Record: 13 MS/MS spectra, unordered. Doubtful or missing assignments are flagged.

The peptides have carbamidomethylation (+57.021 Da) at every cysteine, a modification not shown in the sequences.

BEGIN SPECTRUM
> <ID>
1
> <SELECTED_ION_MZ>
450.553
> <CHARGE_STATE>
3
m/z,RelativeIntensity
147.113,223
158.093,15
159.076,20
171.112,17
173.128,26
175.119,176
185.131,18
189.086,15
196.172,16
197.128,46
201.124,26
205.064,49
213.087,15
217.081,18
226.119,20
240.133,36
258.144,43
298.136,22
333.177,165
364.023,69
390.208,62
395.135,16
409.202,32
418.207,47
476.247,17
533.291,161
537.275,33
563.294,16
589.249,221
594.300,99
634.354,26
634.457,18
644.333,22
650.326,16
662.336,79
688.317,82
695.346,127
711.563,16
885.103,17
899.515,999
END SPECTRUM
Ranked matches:
#1 KDETDVESIGEK | fairly high, 90%
Modified residues: none
Calculated mass: 1348.6358 Da
Share of listed intensity explained: 32%
Protein match: E3 ubiquitin-protein ligase RBBP6 (rbpl-1, O62235)
Protein positions: 1089-1100
What each peak is:
y1 147.113
b5 589.249
y3 333.177
y5 533.291
b6 688.317
y6 662.336
y2-H2O 258.144
y6-H2O 644.333
b2-H2O 226.119

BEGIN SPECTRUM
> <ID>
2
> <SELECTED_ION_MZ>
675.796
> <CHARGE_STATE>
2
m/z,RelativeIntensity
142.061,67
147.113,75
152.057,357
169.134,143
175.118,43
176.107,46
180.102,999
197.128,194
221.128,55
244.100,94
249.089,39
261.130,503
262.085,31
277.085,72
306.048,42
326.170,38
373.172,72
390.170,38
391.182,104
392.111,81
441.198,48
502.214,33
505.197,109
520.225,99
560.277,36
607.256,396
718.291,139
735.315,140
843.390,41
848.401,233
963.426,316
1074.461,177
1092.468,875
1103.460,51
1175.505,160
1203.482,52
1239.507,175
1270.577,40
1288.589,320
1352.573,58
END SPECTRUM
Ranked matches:
#1 FTNM(ox)TM(ox)STMVR | low, 40%
#2 FTNM(ox)TMSTM(ox)VR | very low, 15%
Too few site-determining ions to place the modification firmly.
What each peak is for the leading candidate:
a2 221.128
y1 175.118

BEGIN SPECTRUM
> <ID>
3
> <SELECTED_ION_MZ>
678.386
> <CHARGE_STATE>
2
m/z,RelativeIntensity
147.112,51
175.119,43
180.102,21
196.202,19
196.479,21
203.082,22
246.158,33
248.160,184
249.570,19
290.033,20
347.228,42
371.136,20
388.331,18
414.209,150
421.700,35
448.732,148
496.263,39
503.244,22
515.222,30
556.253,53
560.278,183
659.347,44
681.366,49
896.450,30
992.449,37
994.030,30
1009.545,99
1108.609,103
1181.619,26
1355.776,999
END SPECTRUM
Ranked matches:
#1 RAADGPINTIVTK | high, 99%
Modified residues: none
Calculated mass: 1354.7569 Da
Share of listed intensity explained: 33%
Protein match: Ribosomal L1 domain-containing protein (CELE_F53F4.11, Q20720)
Protein positions: 525-537
What each peak is:
y2 248.160
b4 414.209
b9++ 448.732
b11 1108.609
b10 1009.545
y1 147.112
b7 681.366
y3 347.228
b9 896.450

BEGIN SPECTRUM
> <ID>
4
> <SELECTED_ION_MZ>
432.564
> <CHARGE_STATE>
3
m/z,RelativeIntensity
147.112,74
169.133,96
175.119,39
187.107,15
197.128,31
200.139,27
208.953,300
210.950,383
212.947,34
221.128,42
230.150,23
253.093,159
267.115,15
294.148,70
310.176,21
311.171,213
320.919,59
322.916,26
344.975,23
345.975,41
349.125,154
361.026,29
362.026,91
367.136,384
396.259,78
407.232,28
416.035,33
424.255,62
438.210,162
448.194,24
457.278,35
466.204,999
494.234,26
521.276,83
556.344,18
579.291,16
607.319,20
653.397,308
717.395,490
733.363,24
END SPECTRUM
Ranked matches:
#1 HDNVIPVNIM(ox)K | high, 99%
Modified residues: oxidation on M10
Calculated mass: 1294.6704 Da
Share of listed intensity explained: 72%
Protein match: Lipoamide acyltransferase component of branched-chain alpha-keto acid dehydrogenase complex, mitochondrial (dbt-1, Q23571)
Protein positions: 401-411
What each peak is:
b4 466.204
y6 717.395
b3 367.136
y6-CH4SO 653.397
PVN internal 311.171
a4 438.210
b2 253.093
b3-H2O 349.125
PV-CO internal 169.133
y4 521.276
y1 147.112
y2 294.148
NVIP internal 424.255
y4-CH4SO 457.278
PV internal 197.128
y3 407.232
b4-H2O 448.194
y2-CH4SO 230.150
y5-CH4SO 556.344
b5 579.291

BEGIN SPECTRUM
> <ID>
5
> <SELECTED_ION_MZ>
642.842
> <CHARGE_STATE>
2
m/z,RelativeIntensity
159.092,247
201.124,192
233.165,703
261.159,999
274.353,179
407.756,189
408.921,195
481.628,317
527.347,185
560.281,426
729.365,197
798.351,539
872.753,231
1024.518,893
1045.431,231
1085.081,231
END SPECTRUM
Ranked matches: no confident match

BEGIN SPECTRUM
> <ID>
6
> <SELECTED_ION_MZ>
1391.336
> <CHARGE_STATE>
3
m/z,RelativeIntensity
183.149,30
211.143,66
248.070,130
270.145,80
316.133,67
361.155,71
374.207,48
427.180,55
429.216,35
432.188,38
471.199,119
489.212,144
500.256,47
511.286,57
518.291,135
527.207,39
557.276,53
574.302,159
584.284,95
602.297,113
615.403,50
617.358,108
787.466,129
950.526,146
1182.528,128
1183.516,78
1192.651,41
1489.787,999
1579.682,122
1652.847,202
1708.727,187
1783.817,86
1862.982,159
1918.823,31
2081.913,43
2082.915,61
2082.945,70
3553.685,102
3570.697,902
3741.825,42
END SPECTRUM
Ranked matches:
#1 SCIAGLPPVEEHMTFNPNADEPLYPAEEIYGIVGSNLK | fairly high, 90%
Modified residues: only the fixed ones
Calculated mass: 4170.9918 Da
Share of listed intensity explained: 78%
Protein match: Probable methylcrotonoyl-CoA carboxylase beta chain, mitochondrial (mccc-2, P34385)
Protein positions: 334-371
What each peak is:
y14 1489.787
y32 3570.697
y15 1652.847
y17 1862.982
a6 574.302
y9 950.526
b5 489.212
y5 518.291
b2 248.070
y8 787.466
b5-H2O 471.199
b6 602.297
y6 617.358
y32-NH3 3553.685
b6-H2O 584.284
b16 1783.817
b3 361.155
LP internal 211.143
PAEE internal 427.180
PLY internal 374.207
y11 1192.651
PNADE internal 527.207
b4 432.188
LP-CO internal 183.149

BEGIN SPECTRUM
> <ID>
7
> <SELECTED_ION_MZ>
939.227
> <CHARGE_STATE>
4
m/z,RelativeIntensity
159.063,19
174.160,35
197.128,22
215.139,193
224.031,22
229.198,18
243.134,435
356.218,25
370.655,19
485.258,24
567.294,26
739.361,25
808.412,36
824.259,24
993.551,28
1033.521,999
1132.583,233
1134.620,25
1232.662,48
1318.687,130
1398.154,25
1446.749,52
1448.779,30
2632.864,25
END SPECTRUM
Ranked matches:
#1 LEIEPVQVSHDQDATLNFATVQSVVPGAHGLYYR | low, 60%
What each peak is:
y9 1033.521
b2 243.134
a2 215.139
y12 1318.687
y13 1446.749
y6 808.412
b3 356.218
b4 485.258
PV internal 197.128

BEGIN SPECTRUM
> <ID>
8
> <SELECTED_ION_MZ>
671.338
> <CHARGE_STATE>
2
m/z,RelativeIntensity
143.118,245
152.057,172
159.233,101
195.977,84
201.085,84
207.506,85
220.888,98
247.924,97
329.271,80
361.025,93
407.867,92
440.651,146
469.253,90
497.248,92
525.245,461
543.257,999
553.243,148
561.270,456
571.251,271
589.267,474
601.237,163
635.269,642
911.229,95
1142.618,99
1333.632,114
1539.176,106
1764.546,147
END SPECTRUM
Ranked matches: unassigned

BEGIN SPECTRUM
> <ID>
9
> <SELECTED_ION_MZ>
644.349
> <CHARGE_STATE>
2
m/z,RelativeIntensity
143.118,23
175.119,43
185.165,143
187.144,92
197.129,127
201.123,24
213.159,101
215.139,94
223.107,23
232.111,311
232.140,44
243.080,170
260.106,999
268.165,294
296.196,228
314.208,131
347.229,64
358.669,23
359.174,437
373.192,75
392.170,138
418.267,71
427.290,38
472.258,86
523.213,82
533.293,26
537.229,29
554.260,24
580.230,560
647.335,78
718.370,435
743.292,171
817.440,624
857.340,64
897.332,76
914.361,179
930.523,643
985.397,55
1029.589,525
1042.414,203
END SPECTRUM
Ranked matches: unidentified

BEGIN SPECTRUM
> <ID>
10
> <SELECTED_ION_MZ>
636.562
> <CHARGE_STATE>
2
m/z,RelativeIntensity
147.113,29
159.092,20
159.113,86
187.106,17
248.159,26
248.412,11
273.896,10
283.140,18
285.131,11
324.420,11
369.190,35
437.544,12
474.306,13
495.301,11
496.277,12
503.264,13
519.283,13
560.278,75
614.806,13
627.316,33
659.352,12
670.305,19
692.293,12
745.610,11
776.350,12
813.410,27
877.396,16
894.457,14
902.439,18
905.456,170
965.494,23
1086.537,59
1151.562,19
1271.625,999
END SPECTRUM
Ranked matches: unknown

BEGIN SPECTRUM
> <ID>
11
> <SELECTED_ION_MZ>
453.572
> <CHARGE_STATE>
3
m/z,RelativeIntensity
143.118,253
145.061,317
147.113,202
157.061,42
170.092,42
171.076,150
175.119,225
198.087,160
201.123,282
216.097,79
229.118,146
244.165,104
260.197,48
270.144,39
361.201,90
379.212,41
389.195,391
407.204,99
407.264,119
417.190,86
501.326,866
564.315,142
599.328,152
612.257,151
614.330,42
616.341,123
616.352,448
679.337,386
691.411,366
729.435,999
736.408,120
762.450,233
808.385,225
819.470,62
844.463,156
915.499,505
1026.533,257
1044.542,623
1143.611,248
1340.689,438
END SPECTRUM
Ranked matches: no confident match

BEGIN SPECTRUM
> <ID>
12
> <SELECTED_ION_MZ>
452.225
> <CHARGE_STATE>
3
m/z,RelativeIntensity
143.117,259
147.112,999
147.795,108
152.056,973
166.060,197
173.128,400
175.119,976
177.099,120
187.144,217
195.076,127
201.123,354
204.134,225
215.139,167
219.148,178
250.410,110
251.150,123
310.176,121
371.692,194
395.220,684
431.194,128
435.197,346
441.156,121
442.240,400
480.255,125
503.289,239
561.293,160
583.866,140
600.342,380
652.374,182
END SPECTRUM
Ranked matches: no peptide assigned

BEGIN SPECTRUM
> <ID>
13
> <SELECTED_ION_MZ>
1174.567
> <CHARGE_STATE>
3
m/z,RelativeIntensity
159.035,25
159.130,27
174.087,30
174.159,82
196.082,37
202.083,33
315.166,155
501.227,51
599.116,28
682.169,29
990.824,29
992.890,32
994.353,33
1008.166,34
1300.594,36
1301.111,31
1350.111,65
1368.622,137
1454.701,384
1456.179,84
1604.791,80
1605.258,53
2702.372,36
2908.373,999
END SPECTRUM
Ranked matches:
#1 NSLGELPLVDSELSGQEEQKPEEQQPEQQQK | low, 60%
What each peak is:
y25 2908.373
y25++ 1454.701
b3 315.166
y11 1368.622
b5 501.227
b2 202.083
a2 174.087

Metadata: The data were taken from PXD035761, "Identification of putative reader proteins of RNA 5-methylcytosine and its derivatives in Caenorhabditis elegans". In terms of species, the sample is from Caenorhabditis elegans. The peptides result from digestion with trypsin. The data come from Q Exactive. Fragments with a clear isotope pattern were recalculated as singly charged ions.